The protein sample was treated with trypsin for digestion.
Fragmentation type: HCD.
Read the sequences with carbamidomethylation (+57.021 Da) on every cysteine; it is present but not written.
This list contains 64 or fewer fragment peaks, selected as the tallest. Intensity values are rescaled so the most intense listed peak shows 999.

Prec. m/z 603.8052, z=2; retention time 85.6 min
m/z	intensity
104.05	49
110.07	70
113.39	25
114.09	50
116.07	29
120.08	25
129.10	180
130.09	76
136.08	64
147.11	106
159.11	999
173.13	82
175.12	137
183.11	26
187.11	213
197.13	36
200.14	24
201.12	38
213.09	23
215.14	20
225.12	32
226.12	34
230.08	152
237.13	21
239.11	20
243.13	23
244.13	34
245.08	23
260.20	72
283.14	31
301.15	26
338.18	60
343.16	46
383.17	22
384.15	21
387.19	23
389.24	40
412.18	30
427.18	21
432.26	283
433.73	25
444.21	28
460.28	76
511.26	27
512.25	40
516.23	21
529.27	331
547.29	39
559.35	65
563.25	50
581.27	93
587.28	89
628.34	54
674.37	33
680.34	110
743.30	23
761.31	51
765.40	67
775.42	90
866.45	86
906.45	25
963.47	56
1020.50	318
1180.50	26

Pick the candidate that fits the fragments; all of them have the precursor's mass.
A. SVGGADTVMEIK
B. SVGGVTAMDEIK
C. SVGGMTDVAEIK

It is C, SVGGMTDVAEIK. Per candidate, the matched b and y ions number 9 for A, 9 for B and 13 for C.

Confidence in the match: 99%
Annotation:
147.11 → y1
260.20 → y2
389.24 → y3
460.28 → y4
559.35 → y5
674.37 → y6
775.42 → y7
906.45 → y8
963.47 → y9
1020.50 → y10
187.11 → b2
244.13 → b3
301.15 → b4
129.10 → y1-H2O
130.09 → y1-NH3
226.12 → b3-H2O
283.14 → b4-H2O
159.11 → a2
215.14 → internal-EI-CO
225.12 → internal-EI-H2O
243.13 → internal-EI
387.19 → internal-TDVA
104.05 → imm(M)